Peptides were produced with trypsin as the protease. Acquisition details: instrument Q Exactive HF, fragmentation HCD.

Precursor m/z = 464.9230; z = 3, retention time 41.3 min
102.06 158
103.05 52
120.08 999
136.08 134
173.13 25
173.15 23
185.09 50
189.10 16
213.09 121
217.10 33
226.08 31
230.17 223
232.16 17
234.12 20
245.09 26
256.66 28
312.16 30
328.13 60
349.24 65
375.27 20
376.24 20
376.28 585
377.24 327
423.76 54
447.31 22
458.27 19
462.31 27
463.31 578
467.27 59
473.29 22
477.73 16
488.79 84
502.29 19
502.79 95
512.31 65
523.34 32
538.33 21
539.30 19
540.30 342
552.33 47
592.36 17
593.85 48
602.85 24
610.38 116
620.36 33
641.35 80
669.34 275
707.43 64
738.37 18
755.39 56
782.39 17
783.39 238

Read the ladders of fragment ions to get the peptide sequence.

With m/z 464.9230 and charge 3+, the precursor has a neutral mass of 1391.747 Da.

Take water plus a proton (19.018) as the start and read the y series from the C-terminus:
y1 376.28: +357.26 = K(+229.16)
y2 463.31: +87.03 = S
y3 610.38: +147.07 = F
The whole peptide (MH+) lies 782.37 above the last y ion, matching a gap, left open

The b series goes from the N-terminus, and its starting value is a proton (1.007):
b1 377.24: +376.23 = F with the terminal +229.16
b2 540.30: +163.06 = Y
b3 669.34: +129.04 = E
b4 783.39: +114.05 = N
MH+ - H2O - last b ion: 591.35 = a gap, left open

The assignment is [TMT6plex]-FYENFSK[TMT6plex], and calculation gives its mass as 1391.749 Da.

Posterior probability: 98%
Labelled peaks:
E immonium: 102.06
F immonium: 120.08
Y immonium: 136.08
whole tag: 230.17
y2^2: 232.16
a1: 349.24
y1: 376.28
b1: 377.24
y2: 463.31
a2: 512.31
b2: 540.30
y3-H2O: 592.36
y3: 610.38
a3: 641.35
b3: 669.34
a4: 755.39
b4: 783.39